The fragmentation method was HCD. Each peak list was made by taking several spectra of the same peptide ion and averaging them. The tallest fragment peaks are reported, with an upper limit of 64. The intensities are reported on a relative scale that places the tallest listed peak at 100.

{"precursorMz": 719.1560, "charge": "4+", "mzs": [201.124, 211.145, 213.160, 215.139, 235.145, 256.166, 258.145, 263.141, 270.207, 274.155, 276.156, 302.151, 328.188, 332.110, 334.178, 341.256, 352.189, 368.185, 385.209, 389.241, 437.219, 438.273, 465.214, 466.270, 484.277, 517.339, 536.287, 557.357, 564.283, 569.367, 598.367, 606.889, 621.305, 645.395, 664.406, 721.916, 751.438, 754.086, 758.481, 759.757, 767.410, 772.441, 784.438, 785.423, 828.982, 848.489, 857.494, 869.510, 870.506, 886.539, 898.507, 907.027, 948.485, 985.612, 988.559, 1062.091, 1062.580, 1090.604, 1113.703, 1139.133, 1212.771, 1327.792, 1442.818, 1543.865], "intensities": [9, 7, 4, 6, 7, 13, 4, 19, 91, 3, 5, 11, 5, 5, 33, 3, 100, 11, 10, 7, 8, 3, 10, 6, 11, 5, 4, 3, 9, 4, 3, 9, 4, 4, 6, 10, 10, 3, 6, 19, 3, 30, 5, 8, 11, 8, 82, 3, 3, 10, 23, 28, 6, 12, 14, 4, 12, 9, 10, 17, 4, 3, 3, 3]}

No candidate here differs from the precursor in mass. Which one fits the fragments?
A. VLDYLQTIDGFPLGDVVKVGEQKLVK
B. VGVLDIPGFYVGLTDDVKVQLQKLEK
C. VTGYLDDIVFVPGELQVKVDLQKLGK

Select B (VGVLDIPGFYVGLTDDVKVQLQKLEK). Number of matched b and y ions: 3 for A, 29 for B and 2 for C.

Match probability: 0.99
Peak annotations: 276.156: y2, 389.241: y3, 517.339: y4, 645.395: y5, 758.481: y6, 886.539: y7, 985.612: y8, 1113.703: y9, 557.357: y9 2+, 1212.771: y10, 606.889: y10 2+, 1327.792: y11, 664.406: y11 2+, 1442.818: y12, 721.916: y12 2+, 1543.865: y13, 772.441: y13 2+, 828.982: y14 2+, 857.494: y15 2+, 907.027: y16 2+, 988.559: y17 2+, 1062.091: y18 2+, 1090.604: y19 2+, 1139.133: y20 2+, 759.757: y20 3+, 256.166: b3, 484.277: b5, 751.438: b8, 898.507: b9, 258.145: y2-H2O, 869.510: y7-NH3, 848.489: y15-H2O 2+, 466.270: b5-H2O, 870.506: a9, 211.145: int(IP), 213.160: int(VL), 215.139: int(LT), 235.145: int(YV-CO), 263.141: int(YV), 302.151: int(PGF), 328.188: int(VLD), 332.110: int(TDD), 385.209: int(GVLD), 465.214: int(PGFY), 564.283: int(PGFYV), 621.305: int(PGFYVG)